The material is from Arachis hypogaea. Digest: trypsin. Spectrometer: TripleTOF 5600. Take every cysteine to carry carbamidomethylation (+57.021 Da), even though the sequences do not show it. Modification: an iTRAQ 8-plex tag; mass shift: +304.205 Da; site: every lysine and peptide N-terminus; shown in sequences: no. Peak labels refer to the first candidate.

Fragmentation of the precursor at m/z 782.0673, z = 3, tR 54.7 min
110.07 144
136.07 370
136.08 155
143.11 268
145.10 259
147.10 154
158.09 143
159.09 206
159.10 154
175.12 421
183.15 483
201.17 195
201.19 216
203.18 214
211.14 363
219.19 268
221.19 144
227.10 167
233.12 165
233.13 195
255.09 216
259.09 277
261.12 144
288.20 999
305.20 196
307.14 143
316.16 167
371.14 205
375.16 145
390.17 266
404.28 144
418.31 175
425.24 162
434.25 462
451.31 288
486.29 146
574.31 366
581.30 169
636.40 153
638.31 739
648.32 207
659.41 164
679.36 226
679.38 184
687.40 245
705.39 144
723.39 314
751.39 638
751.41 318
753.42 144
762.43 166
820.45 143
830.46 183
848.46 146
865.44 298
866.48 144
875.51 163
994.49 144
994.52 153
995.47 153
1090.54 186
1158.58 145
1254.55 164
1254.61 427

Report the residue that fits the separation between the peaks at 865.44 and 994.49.
The residue mass of glutamate (E) is 129.04, which matches the gap of 129.05.

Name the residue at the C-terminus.
Arginine, symbol R.

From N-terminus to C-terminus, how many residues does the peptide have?
Its length is 16 residues.

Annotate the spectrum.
[(175.12, "y(1)"), (288.20, "y(2)"), (679.38, "y(5)"), (865.44, "y(6)"), (994.49, "y(7)"), (1254.61, "y(9)"), (434.25, "b(1)"), (581.30, "b(2)"), (638.31, "b(3)"), (751.39, "b(4)"), (848.46, "b(5)"), (158.09, "y(1)-NH3"), (574.31, "b(3)-CH4SO"), (723.39, "a(4)"), (820.45, "a(5)"), (136.07, "immonium Y"), (159.09, "immonium W")]

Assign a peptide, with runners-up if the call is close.
  EM[+15.9949]GLPLEPYEWYLDLR, probability 99%

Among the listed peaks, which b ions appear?
b1, b2, b3, b4 and b5.

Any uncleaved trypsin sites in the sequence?
Missed cleavages: none.

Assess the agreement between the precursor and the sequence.
The m/z should be 782.0661 in theory, so the error is +1.6 ppm.

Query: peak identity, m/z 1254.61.
Ion: y(9). m/z: 1254.61. Corresponds to the last 9 residues (PYEWYLDLR), charge 1+.